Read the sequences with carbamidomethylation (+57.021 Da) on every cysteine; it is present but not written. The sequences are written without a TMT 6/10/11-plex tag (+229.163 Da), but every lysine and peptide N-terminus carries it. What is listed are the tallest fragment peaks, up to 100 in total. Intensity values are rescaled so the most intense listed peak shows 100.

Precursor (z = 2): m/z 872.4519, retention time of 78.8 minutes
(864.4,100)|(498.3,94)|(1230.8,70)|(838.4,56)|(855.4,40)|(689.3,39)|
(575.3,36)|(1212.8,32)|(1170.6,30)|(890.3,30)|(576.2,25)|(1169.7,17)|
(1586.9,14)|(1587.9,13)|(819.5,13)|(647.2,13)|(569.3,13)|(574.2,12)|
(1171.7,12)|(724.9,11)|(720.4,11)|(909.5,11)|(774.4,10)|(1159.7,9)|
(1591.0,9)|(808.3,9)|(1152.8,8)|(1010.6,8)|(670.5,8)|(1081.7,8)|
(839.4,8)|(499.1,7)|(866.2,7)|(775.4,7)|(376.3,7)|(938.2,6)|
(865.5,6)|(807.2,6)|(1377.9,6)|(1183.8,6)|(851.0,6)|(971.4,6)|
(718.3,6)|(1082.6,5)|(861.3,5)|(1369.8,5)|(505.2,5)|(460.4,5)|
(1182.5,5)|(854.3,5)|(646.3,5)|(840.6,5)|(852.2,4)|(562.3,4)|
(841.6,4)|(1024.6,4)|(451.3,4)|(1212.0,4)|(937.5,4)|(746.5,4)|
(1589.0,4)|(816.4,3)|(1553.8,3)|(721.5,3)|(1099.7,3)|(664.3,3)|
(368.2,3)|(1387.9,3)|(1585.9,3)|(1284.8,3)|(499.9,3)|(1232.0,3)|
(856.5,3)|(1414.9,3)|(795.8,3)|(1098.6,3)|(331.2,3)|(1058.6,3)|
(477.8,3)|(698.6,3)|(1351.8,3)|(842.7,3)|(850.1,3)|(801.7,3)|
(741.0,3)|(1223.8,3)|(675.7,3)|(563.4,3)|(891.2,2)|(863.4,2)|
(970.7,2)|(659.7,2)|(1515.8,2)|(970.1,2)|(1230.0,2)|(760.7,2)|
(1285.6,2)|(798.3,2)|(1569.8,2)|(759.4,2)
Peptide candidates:
#1 TQ[Deamidated]DAQYSGTWK, probability 0.98
Modifications: deamidation on Q2 | Elemental formula: C72[13C]8H120N16[15N]2O25 | Theoretical neutral mass: 1742.8881 Da | Precursor error: +0.7 ppm | Share of listed intensity explained: 23% | Bond coverage: 9 of 10 | Source protein: Calnexin (PAPYR_413, A0ABQ8UVM9) | Protein's organism: Paratrimastix pyriformis | Observed mass: 1742.889 Da
Assigned peaks: 331.2 b1 | 376.3 y1 | 460.4 b2 | 562.3 y2 | 575.3 b3 | 720.4 y4 | 721.5 y4 13C | 774.4 b5 | 864.4 parent-NH3(2+) | 909.5 a6 | 937.5 b6 | 1024.6 b7 | 1081.7 b8 or y7-NH3 | 1098.6 y7 | 1169.7 y8 | 1182.5 b9 | 1284.8 y9 | 1285.6 y9 13C

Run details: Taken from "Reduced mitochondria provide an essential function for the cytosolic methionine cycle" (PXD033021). Material from Paratrimastix pyriformis was analysed. Sample conditions: material: cells; tmt channels: differential centrifugation subcellular fractions (LOPIT). The proteins underwent trypsin digestion. MS/MS on Orbitrap Fusion, fragmentation by CID. Fragment tolerance: 0.5 m/z.